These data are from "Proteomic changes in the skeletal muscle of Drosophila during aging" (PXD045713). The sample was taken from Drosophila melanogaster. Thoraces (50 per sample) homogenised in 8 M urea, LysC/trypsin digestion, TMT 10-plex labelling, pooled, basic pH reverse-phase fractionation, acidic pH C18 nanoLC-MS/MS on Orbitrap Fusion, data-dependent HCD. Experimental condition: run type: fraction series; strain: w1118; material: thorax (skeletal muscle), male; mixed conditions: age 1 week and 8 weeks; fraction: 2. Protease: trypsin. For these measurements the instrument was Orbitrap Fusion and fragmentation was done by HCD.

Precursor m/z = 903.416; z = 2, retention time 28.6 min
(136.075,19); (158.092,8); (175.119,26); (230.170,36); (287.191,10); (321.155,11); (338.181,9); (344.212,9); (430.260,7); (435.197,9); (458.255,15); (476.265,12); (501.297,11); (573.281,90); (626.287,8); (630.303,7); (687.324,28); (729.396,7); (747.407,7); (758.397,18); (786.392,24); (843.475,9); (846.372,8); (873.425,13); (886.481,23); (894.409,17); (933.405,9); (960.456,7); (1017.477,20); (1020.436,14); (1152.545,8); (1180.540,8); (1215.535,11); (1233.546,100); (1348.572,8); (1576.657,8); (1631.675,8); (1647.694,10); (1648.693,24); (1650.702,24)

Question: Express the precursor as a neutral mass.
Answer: That works out to 1804.817 Da: (m/z − 1.00728) × 2.

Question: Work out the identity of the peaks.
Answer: 175.119 (y1), 338.181 (y2), 626.287 (y5), 846.372 (y7), 933.405 (y8), 1020.436 (y9), 1233.546 (y12), 1348.572 (y13), 287.191 (b1), 344.212 (b2), 458.255 (b3), 573.281 (b4), 630.303 (b5), 687.324 (b6), 786.392 (b7), 873.425 (b8), 960.456 (b9), 1017.477 (b10), 1180.540 (b11), 158.092 (y1-NH3), 321.155 (y2-NH3), 435.197 (y3-NH3), 1215.535 (y12-H2O), 430.260 (a3), 758.397 (a7), 1152.545 (a11), 894.409 (precursor-H2O++), 136.075 (imm. Y), 230.170 (whole tag)

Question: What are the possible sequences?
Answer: (+229.16)-GGNDGGVSSGYSSNYR
Probability: 99%